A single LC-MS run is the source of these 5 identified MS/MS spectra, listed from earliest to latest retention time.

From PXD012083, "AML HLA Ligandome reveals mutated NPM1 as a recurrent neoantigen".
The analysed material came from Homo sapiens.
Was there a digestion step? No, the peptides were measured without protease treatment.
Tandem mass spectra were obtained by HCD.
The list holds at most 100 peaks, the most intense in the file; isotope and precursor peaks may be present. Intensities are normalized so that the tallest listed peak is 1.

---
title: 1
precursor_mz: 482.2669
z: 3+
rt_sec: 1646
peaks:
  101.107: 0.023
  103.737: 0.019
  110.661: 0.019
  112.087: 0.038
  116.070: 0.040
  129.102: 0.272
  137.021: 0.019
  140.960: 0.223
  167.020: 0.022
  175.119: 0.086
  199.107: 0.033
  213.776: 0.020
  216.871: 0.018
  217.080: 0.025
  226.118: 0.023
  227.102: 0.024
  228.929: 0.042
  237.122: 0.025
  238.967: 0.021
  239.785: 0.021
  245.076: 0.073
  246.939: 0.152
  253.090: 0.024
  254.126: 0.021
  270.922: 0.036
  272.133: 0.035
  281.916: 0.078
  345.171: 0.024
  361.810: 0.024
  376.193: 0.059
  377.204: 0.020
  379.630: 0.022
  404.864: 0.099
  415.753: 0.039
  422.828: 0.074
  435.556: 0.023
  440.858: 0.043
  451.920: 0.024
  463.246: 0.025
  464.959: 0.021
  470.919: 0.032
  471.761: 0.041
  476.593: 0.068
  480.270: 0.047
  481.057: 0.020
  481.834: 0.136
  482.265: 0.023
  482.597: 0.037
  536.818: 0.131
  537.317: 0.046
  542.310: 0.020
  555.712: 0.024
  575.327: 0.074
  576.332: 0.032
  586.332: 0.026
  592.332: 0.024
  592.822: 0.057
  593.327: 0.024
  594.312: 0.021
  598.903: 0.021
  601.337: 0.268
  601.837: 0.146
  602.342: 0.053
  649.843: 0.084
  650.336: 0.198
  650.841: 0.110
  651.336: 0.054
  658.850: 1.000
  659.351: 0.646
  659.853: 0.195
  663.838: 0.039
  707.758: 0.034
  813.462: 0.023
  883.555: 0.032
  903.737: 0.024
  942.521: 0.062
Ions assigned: 175.119 -> y1 +R, 376.193 -> y3 +SN, 575.327 -> y5 +AK, 415.753 -> y7++ +RV, 480.270 -> y8++ +E, 536.818 -> y9++ +L, 601.337 -> y10++ +E, 658.850 -> y11++ +D, 272.133 -> y2-NH3, 942.521 -> y8-NH3, 471.761 -> y8-NH3++, 592.332 -> y10-H2O++, 592.822 -> y10-NH3++, 649.843 -> y11-H2O++, 650.336 -> y11-NH3++, 226.118 -> b2-H2O, 227.102 -> b2-NH3, 101.107 -> a1, 476.593 -> p-NH3+++, 482.265 -> p+++, 217.080 -> int. DE-CO, 245.076 -> int. DE, 112.087 -> imm R-NH3, 482.597 -> p+++ iso1, 537.317 -> y9++ iso1, 576.332 -> y5 iso1, 593.327 -> y10-NH3++ iso1, 601.837 -> y10++ iso1, 602.342 -> y10++ iso2, 650.841 -> y11-NH3++ iso1, 659.351 -> y11++ iso1, 659.853 -> y11++ iso2
Peptide matches:
1. KDELERVAKSNR | 0.99
Mods: none; Precursor mass error: -0.4 ppm; Explained intensity: 65%; Taxon: Homo sapiens

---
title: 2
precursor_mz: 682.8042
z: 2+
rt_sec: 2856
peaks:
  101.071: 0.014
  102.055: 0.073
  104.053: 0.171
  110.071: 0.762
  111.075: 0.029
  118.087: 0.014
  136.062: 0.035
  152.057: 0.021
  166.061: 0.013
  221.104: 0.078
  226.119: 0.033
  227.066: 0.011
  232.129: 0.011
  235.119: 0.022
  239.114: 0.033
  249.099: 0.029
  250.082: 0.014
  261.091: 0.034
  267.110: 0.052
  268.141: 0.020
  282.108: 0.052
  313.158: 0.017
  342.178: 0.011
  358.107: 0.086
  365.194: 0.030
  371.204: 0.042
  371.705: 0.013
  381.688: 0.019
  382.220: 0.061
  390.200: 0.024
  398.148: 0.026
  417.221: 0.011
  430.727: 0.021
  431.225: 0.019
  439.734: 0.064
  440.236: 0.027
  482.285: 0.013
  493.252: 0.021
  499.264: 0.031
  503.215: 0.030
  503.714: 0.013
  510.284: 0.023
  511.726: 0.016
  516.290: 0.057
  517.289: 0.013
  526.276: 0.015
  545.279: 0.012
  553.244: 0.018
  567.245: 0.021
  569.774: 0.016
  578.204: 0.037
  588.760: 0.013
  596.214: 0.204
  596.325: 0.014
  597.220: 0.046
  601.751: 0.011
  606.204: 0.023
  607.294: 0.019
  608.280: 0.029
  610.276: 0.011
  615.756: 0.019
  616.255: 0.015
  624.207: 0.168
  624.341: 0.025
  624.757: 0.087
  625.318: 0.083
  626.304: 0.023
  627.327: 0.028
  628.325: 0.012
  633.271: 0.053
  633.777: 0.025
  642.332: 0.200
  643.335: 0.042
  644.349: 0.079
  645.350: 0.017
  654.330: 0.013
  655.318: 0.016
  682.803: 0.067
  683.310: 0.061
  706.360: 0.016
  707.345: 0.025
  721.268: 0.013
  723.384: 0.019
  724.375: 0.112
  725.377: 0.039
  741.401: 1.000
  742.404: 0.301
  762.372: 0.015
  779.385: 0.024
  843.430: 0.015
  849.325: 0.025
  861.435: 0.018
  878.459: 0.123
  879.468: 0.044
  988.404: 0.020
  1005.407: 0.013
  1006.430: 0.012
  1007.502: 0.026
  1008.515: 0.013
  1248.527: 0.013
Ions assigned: 118.087 -> y1 +V, 232.129 -> y2 +N, 516.290 -> y4 +RQ, 644.349 -> y5 +Q, 741.401 -> y6 +P, 371.204 -> y6++, 878.459 -> y7 +H, 439.734 -> y7++, 1007.502 -> y8 +E, 569.774 -> y9++ +M, 227.066 -> b2 +(-17.03)-QD, 358.107 -> b3 +M, 624.207 -> b5 +EH, 721.268 -> b6 +P, 849.325 -> b7 +Q, 503.215 -> b8++ +R, 567.245 -> b9++ +Q, 342.178 -> y3-H2O, 499.264 -> y4-NH3, 627.327 -> y5-NH3, 724.375 -> y6-NH3, 861.435 -> y7-NH3, 606.204 -> b5-H2O, 988.404 -> b8-NH3, 615.756 -> b10-NH3++, 596.214 -> a5, 682.803 -> p++, 226.119 -> int. PQ, 235.119 -> int. HP, 239.114 -> int. EH-CO, 249.099 -> int. EH-H2O, 261.091 -> int. ME, 267.110 -> int. EH, 382.220 -> int. PQR, 398.148 -> int. MEH, 101.071 -> imm Q, 102.055 -> imm E, 104.053 -> imm M, 110.071 -> imm H, 111.075 -> imm H iso1, 371.705 -> y6++ iso1, 440.236 -> y7++ iso1, 503.714 -> b8++ iso1, 517.289 -> y4 iso1, 597.220 -> a5 iso1, 616.255 -> b10-NH3++ iso1, 628.325 -> y5-NH3 iso1, 645.350 -> y5 iso1, 683.310 -> p++ iso1, 725.377 -> y6-NH3 iso1, 742.404 -> y6 iso1, 879.468 -> y7 iso1
Peptide matches:
1. (-17.03)-QDMEHPQRQNV | 0.99
Mods: cyclisation to pyroglutamate on the N-terminus; Precursor mass error: -0.0 ppm; Explained intensity: 76%; Taxon: Homo sapiens

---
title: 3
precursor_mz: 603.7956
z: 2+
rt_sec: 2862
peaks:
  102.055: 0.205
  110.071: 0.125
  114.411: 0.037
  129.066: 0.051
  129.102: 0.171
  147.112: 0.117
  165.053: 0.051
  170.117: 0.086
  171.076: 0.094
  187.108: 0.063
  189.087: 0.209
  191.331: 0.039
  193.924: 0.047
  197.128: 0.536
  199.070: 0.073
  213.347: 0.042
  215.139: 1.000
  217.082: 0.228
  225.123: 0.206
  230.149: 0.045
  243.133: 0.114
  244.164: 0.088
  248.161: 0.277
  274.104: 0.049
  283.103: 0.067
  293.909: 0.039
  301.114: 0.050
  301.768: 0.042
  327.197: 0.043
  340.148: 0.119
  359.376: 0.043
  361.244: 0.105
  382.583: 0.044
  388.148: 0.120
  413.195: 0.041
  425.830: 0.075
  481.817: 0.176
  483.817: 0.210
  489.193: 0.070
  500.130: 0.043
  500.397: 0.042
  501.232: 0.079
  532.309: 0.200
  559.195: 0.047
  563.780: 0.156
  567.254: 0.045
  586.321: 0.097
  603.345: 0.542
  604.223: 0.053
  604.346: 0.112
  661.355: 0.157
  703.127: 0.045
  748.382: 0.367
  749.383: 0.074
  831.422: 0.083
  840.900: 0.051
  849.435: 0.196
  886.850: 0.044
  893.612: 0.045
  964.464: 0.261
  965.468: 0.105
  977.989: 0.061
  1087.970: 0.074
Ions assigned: 147.112 -> y1 +K, 248.161 -> y2 +T, 361.244 -> y3 +I, 532.309 -> y5 +GN, 661.355 -> y6 +E, 748.382 -> y7 +S, 849.435 -> y8 +T, 964.464 -> y9 +D, 243.133 -> b2 +EL, 129.102 -> y1-H2O, 230.149 -> y2-H2O, 831.422 -> y8-H2O, 225.123 -> b2-H2O, 340.148 -> b3-H2O, 102.055 -> a1, 215.139 -> a2, 171.076 -> int. TS-H2O, 189.087 -> int. TS, 199.070 -> int. DT-H2O, 217.082 -> int. DT, 274.104 -> int. SEG, 283.103 -> int. EGN-H2O, 301.114 -> int. EGN, 388.148 -> int. SEGN, 749.383 -> y7 iso1, 965.468 -> y9 iso1
Peptide matches:
1. ELDTSEGNITK | 0.99
Mods: none; Precursor mass error: -0.8 ppm; Explained intensity: 57%; Taxon: Homo sapiens

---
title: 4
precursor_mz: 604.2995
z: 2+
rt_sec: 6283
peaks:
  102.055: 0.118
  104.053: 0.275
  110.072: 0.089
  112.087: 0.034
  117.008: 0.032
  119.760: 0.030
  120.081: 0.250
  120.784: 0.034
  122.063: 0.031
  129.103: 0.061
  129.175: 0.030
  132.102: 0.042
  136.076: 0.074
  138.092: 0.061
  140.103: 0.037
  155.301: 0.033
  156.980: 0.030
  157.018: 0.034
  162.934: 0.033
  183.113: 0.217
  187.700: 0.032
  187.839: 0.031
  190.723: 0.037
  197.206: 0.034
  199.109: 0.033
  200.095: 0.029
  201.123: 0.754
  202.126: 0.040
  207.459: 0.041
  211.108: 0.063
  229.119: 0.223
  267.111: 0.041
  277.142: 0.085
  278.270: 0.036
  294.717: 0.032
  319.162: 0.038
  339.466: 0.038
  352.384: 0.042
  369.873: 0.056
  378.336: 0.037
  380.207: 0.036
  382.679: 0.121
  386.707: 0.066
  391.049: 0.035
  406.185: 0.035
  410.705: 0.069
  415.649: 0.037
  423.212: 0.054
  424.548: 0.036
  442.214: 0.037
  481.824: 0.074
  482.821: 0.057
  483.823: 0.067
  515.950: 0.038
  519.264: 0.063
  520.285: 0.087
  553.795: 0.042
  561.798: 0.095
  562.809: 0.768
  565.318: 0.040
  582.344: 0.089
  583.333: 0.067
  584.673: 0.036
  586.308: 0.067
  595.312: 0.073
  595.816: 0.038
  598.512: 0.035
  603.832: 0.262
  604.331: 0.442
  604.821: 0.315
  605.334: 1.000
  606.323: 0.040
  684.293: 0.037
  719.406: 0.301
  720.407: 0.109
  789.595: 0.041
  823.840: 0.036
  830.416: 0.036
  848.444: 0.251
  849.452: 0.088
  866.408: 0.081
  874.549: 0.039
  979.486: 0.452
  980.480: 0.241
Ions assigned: 132.102 -> y1 +L, 582.344 -> y4 +RFF, 719.406 -> y5 +H, 848.444 -> y6 +E, 979.486 -> y7 +M, 229.119 -> b2 +EV, 565.318 -> y4-NH3, 211.108 -> b2-H2O, 382.679 -> b6-H2O++, 102.055 -> a1, 201.123 -> a2, 267.111 -> int. EH, 423.212 -> int. EHR, 104.053 -> imm M, 110.072 -> imm H, 112.087 -> imm R-NH3, 120.081 -> imm F, 202.126 -> a2 iso1, 720.407 -> y5 iso1, 849.452 -> y6 iso1
Peptide matches:
1. EVMEHRFFL | 0.99
Mods: none; Precursor mass error: -0.9 ppm; Explained intensity: 37%; Taxon: Homo sapiens

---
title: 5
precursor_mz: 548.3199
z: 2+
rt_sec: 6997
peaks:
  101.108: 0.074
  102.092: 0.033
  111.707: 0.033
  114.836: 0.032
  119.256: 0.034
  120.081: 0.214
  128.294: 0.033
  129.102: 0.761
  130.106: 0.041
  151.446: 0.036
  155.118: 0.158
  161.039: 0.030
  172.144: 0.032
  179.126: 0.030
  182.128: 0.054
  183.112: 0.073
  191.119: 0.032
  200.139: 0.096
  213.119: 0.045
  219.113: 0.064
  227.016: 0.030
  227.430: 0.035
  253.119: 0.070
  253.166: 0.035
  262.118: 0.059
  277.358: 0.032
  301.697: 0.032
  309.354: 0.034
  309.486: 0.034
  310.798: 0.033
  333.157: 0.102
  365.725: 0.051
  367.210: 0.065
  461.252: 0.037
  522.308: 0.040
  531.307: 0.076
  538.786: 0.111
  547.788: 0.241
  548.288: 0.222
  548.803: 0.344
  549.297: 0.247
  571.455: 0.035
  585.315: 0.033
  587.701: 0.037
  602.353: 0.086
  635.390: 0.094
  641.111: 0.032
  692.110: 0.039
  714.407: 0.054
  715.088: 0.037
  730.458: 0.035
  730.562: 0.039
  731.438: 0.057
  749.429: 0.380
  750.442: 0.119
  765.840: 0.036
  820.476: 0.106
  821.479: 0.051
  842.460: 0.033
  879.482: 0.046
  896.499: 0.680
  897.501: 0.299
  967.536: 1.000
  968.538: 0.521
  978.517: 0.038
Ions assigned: 253.119 -> y2 +SF, 522.308 -> y4 +RI, 635.390 -> y5 +L, 749.429 -> y6 +N, 896.499 -> y7 +F, 967.536 -> y8 +A, 200.139 -> b2 +KA, 461.252 -> b4 +FN, 365.725 -> b6++ +LR, 879.482 -> y7-NH3, 182.128 -> b2-H2O, 183.112 -> b2-NH3, 101.108 -> a1, 172.144 -> a2, 191.119 -> int. AF-CO, 219.113 -> int. AF, 262.118 -> int. FN, 333.157 -> int. AFN, 531.307 -> int. FNLR, 120.081 -> imm F, 897.501 -> y7 iso1, 968.538 -> y8 iso1
Peptide matches:
1. KAFNLRISF | 0.99
Mods: none; Precursor mass error: +1.4 ppm; Explained intensity: 53%; Taxon: Homo sapiens